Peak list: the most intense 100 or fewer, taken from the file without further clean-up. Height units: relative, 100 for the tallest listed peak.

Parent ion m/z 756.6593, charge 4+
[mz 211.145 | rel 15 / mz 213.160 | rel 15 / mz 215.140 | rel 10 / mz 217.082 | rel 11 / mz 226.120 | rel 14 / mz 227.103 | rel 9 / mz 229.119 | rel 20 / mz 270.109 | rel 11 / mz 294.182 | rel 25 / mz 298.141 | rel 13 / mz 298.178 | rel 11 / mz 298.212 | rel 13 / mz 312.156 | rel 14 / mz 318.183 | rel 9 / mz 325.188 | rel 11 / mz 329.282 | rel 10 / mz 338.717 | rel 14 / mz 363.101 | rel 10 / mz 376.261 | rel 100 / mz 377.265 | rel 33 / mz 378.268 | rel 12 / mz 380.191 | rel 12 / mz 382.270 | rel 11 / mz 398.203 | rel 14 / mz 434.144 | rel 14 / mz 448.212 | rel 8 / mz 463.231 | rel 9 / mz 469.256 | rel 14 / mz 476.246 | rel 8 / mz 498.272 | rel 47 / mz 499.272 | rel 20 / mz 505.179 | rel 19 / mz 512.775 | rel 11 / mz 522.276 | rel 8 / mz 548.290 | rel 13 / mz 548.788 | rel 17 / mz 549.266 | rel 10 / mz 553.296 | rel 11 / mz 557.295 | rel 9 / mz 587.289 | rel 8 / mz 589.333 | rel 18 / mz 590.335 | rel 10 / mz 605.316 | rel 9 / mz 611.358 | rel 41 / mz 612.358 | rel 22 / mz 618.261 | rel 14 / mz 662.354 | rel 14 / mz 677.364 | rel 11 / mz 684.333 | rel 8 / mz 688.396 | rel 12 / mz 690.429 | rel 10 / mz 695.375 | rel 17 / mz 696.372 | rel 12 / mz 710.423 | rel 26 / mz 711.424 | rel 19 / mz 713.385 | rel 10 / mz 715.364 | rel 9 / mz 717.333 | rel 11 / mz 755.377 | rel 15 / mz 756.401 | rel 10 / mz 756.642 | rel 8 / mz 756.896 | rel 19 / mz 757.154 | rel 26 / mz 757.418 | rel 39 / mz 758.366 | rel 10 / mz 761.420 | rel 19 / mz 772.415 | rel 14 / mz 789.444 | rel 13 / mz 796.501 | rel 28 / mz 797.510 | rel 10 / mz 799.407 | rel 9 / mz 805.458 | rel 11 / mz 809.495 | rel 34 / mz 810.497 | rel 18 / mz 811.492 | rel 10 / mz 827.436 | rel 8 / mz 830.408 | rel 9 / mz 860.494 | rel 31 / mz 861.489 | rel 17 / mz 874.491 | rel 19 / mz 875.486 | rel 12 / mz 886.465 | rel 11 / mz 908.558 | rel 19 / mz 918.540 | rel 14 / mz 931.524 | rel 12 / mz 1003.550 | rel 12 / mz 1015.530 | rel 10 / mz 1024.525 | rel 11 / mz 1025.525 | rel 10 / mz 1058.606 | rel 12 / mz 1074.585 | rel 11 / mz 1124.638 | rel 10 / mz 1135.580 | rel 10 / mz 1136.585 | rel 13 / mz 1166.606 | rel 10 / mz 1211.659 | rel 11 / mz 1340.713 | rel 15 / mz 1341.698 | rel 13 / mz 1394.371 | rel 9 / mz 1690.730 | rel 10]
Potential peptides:
1) TGPAATTLLDTAAAESLVESSEVVVIGFFK, probability 0.90
Mods: none
Theoretical neutral mass: 3022.5750 Da
Precursor error: +10.9 ppm
Bonds covered: 11 of 29
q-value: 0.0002
Protein match: Protein disulfide-isomerase (P4HB, H0VL04)
Organism: Cavia porcellus
Observed mass: 3022.608 Da
Peak labels:
y(4): 498.272
y(5): 611.358
y(7): 809.495
y(6): 710.423
y(2): 294.182
y(5) 13C: 612.358
y(4) 13C: 499.272
y(8): 908.558
y(6) 13C: 711.424
y(7) 13C: 810.497
b(8)-H2O: 695.375
y(12): 1340.713
b(5): 398.203
GPA internal: 226.120
VVV internal: 298.212
b(5)-H2O: 380.191
y(11): 1211.659
b(11)-H2O: 1024.525
b(11)-H2O 13C: 1025.525
b(8): 713.385
y(10): 1124.638
b(13)-H2O: 1166.606
IGF internal: 318.183

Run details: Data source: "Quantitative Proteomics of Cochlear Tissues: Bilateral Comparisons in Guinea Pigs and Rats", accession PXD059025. The study covers Rattus norvegicus and Cavia porcellus. Sample details: run type: fraction series; material: cochlea (whole tissue); health: healthy; extract: SDS-PAGE in-gel trypsin digest; fraction: gel slice 4. The protein sample was treated with trypsin for digestion. Peptides were fragmented with HCD and the spectra were recorded on Q Exactive.